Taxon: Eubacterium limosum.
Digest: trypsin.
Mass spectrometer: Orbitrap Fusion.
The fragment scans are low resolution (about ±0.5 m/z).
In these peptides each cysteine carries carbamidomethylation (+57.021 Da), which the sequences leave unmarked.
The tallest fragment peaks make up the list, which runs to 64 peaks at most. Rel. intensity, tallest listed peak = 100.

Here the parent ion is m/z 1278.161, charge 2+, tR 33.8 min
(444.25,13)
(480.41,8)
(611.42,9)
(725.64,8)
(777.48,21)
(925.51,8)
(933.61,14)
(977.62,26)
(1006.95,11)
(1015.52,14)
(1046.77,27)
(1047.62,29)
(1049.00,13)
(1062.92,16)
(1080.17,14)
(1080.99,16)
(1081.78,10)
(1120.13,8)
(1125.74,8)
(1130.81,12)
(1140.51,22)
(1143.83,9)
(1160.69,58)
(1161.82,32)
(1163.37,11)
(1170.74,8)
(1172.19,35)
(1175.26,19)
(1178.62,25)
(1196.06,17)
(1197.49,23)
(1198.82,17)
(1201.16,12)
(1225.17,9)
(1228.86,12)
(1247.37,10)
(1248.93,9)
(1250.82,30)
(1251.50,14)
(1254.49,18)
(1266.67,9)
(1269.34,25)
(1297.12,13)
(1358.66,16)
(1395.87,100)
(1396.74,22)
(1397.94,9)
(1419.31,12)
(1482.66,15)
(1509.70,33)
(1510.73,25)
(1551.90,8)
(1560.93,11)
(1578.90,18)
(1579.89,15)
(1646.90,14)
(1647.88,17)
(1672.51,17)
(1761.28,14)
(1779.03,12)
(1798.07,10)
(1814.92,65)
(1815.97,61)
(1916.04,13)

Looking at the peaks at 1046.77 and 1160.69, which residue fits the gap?
Measured gap 113.92 versus residue mass 114.04: a match to asparagine (N).

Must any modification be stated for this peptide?
None.

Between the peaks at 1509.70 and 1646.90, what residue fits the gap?
A residue mass of 137.06, that of histidine (H), matches the observed gap of 137.20.

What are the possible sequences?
{"VLSILNTPAHNPTGYSISLDEWK": "99%"}

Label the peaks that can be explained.
1395.87 [y12], 1814.92 [y16], 1815.97 [y16 iso1], 1160.69 [b11], 1172.19 [y21++], 1509.70 [y13], 1161.82 [b11 iso1], 1047.62 [b20++], 1046.77 [b10], 977.62 [y8], 1510.73 [y13 iso1], 1269.34 [p-H2O++], 1197.49 [y10], 1396.74 [y12 iso1], 1140.51 [y9], 777.48 [y6], 1578.90 [b15], 1647.88 [b16-H2O], 1358.66 [b13], 1579.89 [b15 iso1], 1015.52 [y18++], 1646.90 [y14], 933.61 [b18++], 444.25 [y3-H2O], 1916.04 [y17], 1779.03 [b17], 1228.86 [y22++], 1560.93 [b15-H2O]

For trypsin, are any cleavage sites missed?
Zero.